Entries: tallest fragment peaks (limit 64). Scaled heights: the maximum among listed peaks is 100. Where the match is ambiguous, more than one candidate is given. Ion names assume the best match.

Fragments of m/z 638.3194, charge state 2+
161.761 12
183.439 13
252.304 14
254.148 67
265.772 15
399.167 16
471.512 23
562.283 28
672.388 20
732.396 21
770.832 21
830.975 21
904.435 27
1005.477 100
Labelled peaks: none
Interpretation: not identified
Neutral mass: 1274.624 Da

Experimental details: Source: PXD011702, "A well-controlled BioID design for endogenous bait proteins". Source species: Homo sapiens. Digested with trypsin. Which instrument? Q Exactive. The peak lists were processed by MaxQuant, which moves fragments of known charge to their 1+ m/z.